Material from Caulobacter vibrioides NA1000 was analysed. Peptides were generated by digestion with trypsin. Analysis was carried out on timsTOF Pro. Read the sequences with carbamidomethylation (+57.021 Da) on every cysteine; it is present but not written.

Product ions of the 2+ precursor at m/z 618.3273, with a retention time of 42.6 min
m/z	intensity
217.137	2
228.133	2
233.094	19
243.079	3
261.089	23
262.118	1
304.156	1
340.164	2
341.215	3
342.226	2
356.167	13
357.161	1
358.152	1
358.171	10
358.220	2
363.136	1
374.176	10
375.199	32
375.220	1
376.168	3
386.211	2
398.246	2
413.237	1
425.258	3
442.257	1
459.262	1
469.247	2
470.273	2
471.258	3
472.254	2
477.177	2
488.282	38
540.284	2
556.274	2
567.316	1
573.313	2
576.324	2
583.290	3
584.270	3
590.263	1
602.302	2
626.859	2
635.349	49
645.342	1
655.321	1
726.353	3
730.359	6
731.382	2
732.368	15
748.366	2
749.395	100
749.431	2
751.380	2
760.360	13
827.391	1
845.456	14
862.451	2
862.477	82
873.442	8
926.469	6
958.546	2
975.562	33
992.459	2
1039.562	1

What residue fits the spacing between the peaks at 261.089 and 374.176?
It works out to 113.087, which fits leucine or isoleucine (L/I) (residue mass 113.084).

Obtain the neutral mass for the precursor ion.
The neutral mass is 1234.640 Da, from (m/z − 1.00728) × 2.

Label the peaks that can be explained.
749.395,y_6
862.477,y_7
635.349,y_5
488.282,y_4
975.562,y_8
375.199,y_3
261.089,b_2
233.094,a_2
732.368,y_6-NH3
845.456,y_7-NH3
356.167,b_3-H2O
374.176,b_3
358.171,y_3-NH3
730.359,b_6-H2O
341.215,int. ILN
584.270,b_5-NH3
583.290,b_5-H2O
471.258,y_4-NH3
243.079,b_2-H2O
748.366,b_6
958.546,y_8-NH3
470.273,y_4-H2O
731.382,y_6-H2O
228.133,int. LN
469.247,b_4-H2O
304.156,y_2
262.118,int. NF

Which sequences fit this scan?
EMILNFIAER
Estimated probability: 0.99

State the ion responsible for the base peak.
The m/z 749.395 peak is y_6, meaning the last 6 residues (NFIAER), charge 1+.